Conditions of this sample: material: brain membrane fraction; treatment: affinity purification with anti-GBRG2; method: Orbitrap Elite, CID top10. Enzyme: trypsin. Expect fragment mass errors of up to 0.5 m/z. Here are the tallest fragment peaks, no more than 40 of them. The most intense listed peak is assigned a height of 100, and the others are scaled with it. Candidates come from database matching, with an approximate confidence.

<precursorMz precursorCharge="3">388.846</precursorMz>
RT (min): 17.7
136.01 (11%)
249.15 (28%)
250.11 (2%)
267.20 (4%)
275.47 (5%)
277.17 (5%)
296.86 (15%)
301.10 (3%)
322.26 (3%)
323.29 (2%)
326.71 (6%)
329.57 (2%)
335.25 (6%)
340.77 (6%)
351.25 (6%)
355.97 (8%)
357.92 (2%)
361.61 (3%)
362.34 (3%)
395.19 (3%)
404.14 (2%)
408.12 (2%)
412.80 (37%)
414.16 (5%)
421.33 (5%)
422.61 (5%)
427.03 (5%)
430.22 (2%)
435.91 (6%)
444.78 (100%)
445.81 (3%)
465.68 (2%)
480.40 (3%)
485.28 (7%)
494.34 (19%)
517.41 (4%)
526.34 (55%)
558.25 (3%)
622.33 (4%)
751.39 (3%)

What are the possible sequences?
LYHEHYM[Oxidation]R
Probability: 0.99
Close rivals: none in contention

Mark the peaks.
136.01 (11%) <imm Y>
249.15 (28%) <a2+>
250.11 (2%) <none>
267.20 (4%) <none>
275.47 (5%) <none>
277.17 (5%) <b2+>
296.86 (15%) <y6+++>
301.10 (3%) <none>
322.26 (3%) <y2+>
323.29 (2%) <none>
326.71 (6%) <none>
329.57 (2%) <none>
335.25 (6%) <none>
340.77 (6%) <b5++>
351.25 (6%) <none>
355.97 (8%) <none>
357.92 (2%) <none>
361.61 (3%) <none>
362.34 (3%) <none>
395.19 (3%) <none>
404.14 (2%) <none>
408.12 (2%) <none>
412.80 (37%) <none>
414.16 (5%) <b3+>
421.33 (5%) <none>
422.61 (5%) <none>
427.03 (5%) <none>
430.22 (2%) <none>
435.91 (6%) <none>
444.78 (100%) <y6++>
445.81 (3%) <none>
465.68 (2%) <none>
480.40 (3%) <none>
485.28 (7%) <y3+>
494.34 (19%) <none>
517.41 (4%) <none>
526.34 (55%) <y7++>
558.25 (3%) <none>
622.33 (4%) <y4+>
751.39 (3%) <y5+>

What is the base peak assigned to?
The peak at m/z 444.78 belongs to y6++, i.e. the last 6 residues (HEHYMR), charge 2+.